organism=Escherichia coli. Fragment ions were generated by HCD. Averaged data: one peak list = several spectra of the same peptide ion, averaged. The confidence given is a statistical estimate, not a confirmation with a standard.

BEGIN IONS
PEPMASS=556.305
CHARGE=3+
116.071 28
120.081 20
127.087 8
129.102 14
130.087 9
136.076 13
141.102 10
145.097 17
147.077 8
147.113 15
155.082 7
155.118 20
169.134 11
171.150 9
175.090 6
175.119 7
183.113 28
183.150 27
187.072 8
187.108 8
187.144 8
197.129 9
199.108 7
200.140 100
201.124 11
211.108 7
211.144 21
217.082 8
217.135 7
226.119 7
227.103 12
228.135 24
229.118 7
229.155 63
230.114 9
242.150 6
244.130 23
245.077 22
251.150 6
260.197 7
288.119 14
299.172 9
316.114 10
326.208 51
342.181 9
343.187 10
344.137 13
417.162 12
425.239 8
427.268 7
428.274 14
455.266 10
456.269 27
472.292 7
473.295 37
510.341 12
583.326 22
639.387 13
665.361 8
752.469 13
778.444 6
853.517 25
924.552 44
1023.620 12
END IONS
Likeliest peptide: NLTADEVATLEHLLK
Posterior probability: 99%
PTMs: none; Formula: C73H123N19O25; Intensity explained: 33%; Backbone bonds with an ion: 10 of 14; Residues whose order the peaks leave open: N1-L2, T3-E6
Peak identities: a2 at 200.14, y8 at 924.55, y7 at 853.52, b2 at 228.14, y1 at 147.11, internal TAD at 288.12, y1-H2O at 129.10, y5 at 639.39, y6 at 752.47, y4 at 510.34, internal TADE at 417.16, y9 at 1023.62, internal ADE at 316.11, y1-NH3 at 130.09, y3 2+ at 187.14, y2 at 260.20, b2-NH3 at 211.11